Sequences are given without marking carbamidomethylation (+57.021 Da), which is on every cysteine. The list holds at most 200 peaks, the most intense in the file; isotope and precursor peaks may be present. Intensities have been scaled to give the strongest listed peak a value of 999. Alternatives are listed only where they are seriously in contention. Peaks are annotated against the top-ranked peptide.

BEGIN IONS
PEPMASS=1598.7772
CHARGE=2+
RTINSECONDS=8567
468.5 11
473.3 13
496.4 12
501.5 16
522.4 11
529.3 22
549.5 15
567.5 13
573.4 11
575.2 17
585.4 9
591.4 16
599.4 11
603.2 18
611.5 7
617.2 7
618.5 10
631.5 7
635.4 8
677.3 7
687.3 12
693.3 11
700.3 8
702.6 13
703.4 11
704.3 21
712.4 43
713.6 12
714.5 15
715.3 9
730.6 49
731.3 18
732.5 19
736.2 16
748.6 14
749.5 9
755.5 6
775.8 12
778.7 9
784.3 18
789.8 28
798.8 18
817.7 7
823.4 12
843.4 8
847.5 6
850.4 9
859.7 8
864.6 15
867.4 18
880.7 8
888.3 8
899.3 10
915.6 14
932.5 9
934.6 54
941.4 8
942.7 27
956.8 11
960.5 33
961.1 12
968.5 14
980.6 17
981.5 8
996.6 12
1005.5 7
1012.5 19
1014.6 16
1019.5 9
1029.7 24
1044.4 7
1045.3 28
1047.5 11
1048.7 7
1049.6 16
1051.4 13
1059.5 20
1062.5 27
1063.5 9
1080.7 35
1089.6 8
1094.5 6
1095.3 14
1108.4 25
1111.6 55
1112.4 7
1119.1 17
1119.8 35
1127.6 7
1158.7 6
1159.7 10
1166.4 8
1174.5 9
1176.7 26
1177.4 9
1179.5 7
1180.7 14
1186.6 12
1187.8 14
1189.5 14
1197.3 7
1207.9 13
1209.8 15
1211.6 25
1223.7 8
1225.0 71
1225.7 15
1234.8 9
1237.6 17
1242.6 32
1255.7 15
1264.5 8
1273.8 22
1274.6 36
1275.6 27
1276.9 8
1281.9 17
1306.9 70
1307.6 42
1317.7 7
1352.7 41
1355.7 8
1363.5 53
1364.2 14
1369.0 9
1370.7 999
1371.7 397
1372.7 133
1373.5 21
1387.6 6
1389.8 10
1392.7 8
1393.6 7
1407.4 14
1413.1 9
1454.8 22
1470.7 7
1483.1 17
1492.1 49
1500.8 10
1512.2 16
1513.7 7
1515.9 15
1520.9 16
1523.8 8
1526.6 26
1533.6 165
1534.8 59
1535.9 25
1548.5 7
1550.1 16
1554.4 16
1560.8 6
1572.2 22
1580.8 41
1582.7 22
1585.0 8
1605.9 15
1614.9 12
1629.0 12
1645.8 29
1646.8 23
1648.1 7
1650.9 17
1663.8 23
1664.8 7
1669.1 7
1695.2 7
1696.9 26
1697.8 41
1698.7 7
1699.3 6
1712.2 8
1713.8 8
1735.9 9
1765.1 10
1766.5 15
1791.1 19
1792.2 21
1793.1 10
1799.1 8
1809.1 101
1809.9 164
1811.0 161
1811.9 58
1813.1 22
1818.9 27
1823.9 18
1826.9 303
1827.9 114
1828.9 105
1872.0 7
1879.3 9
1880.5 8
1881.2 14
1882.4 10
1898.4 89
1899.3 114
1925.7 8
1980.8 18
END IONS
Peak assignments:
mz,ion
934.6,y8
1273.8,y11 +PEL
1370.7,y12 +P
1533.6,y13 +Y
1696.9,y14 +Y
1225.0,y21²⁺
1306.9,y22²⁺ +Y
960.5,b9
1663.8,b15
1826.9,b16 +Y
1352.7,y12-H2O
730.6,b7-H2O
942.7,b9-H2O
1645.8,b15-H2O
1809.1,b16-H2O
1809.9,b16-NH3
1371.7,y12 M+1
1534.8,y13 M+1
1664.8,b15 M+1
1827.9,b16 M+1
Candidates, best first:
- LTGTVLYPDPEISNYYPPELSDEEVDLK - very strong, 99%
Modifications: none
Elemental formula: C145H218N30O51
Calculated monoisotopic mass: 3195.5387 Da
Error: +0.4 ppm
Intensity explained: 46%
Cleavages seen: 8 of 27
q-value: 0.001
Order not fixed by the main ion series: L1-L6, P8-D9, P10-N14, P18-L20, S21-K28

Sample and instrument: This sample is of Magallana gigas origin. Sample conditions: material: gill mitochondria; extract: phosphoprotein-enriched mitochondrial proteins. Digestion was done with trypsin. How were the ions fragmented? By CID. Fragment masses are of low resolution, good to about 0.5 m/z.